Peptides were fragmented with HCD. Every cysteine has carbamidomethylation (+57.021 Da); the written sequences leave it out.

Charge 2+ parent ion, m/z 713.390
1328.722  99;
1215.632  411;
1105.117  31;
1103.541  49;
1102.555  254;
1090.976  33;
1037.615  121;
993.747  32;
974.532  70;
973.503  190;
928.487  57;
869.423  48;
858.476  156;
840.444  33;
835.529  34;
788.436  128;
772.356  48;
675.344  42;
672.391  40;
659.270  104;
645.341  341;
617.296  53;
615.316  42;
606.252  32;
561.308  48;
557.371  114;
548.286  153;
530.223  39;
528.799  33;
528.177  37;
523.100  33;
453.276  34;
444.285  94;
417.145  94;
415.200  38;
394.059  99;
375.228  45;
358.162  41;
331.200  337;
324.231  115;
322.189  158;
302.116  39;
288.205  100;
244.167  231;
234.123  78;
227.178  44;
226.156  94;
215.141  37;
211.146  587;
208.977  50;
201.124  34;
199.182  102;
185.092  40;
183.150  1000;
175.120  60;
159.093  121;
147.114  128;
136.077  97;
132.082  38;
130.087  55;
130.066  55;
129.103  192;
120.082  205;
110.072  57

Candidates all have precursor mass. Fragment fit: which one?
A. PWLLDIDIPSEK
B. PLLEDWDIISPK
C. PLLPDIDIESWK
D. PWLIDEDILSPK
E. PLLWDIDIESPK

B, that is, PLLEDWDIISPK.

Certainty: 99%
Fragment matches: y1-18 at 129.10, y1-17 at 130.09, y1 at 147.11, W immonium at 159.09, a2 at 183.15, int SP at 185.09, int LL-28 at 199.18, int IS at 201.12, b2 at 211.15, y2-18 at 226.16, int LL at 227.18, y2 at 244.17, int DW at 302.12, b3 at 324.23, y3 at 331.20, int LED at 358.16, int WDI at 415.20, int DWD at 417.15, y4 at 444.29, b4 at 453.28, y5 at 557.37, y6 at 672.39, y7 at 858.48, y8 at 973.50, y9 at 1102.56, y10 at 1215.63, y11 at 1328.72